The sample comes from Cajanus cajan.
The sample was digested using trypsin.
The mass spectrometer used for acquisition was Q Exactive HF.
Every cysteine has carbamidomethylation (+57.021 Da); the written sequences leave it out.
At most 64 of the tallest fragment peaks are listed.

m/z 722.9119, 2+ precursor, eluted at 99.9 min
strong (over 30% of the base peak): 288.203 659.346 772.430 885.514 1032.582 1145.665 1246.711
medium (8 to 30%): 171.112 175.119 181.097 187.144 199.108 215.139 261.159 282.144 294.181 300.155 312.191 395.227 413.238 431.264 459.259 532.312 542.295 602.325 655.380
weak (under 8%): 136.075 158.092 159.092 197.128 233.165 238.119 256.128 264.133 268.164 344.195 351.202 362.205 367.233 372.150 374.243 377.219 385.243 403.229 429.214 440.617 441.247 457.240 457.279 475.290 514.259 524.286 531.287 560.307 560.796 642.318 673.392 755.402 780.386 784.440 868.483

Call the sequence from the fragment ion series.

The precursor's neutral mass is 1443.809 Da, given m/z 722.9119 and charge 2+.

Reading the y ions from the C-terminus, with water plus a proton (19.018) as the start:
y1 175.119: +156.101 = R
y2 288.203: +113.084 = L/I
y3 403.229: +115.026 = D
y4 531.287: +128.058 = Q
y5 602.325: +71.038 = A
y6 659.346: +57.021 = G
y7 772.430: +113.084 = L/I
y8 885.514: +113.084 = L/I
y9 1032.582: +147.068 = F
y10 1145.665: +113.083 = L/I
y11 1246.711: +101.046 = T
What remains between the final y ion and the whole peptide (MH+)? 198.11 = a gap consistent with P + T

b ladder as read from the N-terminus, with a proton (1.007) as the base:
b2 199.108: +198.101 = a gap consistent with P + T
b3 300.155: +101.047 = T
b4 413.238: +113.083 = L/I
b5 560.307: +147.069 = F
b6 673.392: +113.085 = L/I

From these steps alone: <198.101>TLFLLGAQDLR. Read L as L or I.

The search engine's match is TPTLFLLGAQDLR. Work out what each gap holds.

198.101: TP, 198.100 by calculation
Calculated mass 1443.809 Da; observed 1443.809 Da.

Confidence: 99%
Matched peaks: 158.09 = y1-17 | 171.11 = a2 | 175.12 = y1 | 181.10 = b2-18 | 187.14 = int TL-28 | 197.13 = int TL-18 | 199.11 = b2 | 215.14 = int TL | 233.17 = int LF-28 | 261.16 = int LF | 282.14 = b3-18 | 288.20 = y2 | 294.18 = int PTL-18 | 300.16 = b3 | 312.19 = int PTL | 344.20 = int TLF-18 | 362.21 = int TLF | 372.15 = int GAQD | 374.24 = int LFL | 385.24 = a4 | 395.23 = b4-18 | 403.23 = y3 | 413.24 = b4 | 431.26 = int FLLG | 459.26 = int PTLF | 475.29 = int TLFL | 514.26 = y4-17 | 531.29 = y4 | 532.31 = a5 | 542.30 = b5-18 | 560.31 = b5 | 602.33 = y5 | 642.32 = y6-17 | 655.38 = b6-18 | 659.35 = y6 | 673.39 = b6 | 755.40 = y7-17 | 772.43 = y7 | 868.48 = y8-17 | 885.51 = y8 | 1032.58 = y9 | 1145.67 = y10 | 1246.71 = y11